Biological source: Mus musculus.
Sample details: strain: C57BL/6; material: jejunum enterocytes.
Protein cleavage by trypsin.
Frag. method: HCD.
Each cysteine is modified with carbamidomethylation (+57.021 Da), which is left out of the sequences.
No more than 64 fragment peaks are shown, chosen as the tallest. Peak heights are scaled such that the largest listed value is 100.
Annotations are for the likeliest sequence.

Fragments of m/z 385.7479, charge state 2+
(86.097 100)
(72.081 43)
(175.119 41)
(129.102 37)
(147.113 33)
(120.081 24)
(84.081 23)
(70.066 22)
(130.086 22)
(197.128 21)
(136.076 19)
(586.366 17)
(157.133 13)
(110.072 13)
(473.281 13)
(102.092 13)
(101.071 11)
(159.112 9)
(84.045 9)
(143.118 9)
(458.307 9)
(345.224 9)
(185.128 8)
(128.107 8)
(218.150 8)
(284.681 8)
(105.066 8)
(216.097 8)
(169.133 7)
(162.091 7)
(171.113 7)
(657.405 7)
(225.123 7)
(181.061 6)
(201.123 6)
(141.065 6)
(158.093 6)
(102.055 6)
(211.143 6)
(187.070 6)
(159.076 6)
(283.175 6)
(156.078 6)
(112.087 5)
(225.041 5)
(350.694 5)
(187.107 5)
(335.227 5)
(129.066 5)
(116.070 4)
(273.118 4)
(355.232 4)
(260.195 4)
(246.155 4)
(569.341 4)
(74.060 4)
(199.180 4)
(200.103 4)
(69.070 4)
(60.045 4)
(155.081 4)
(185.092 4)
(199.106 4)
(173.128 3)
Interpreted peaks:
175.119,y1+
246.155,y2+
345.224,y3+
458.307,y4+
586.366,y5+
657.405,y6+
185.128,b2+
158.093,y1-NH3+
569.341,y5-NH3+
157.133,a2+
72.081,immonium V
84.045,immonium Q-NH3
86.097,immonium L/I
101.071,immonium Q
112.087,immonium R-NH3
Best match: IAQLVAR - 99%
Formula: C34H63N11O9
Matched intensity: 39%
Bonds covered: 6 of 6
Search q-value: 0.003
Protein: Tudor domain-containing protein 7 (Tdrd7, Q8K1H1)
Residues: 83-89
Organism: Mus musculus
Precursor neutral mass: 769.481 Da
Residues whose order the peaks leave open: none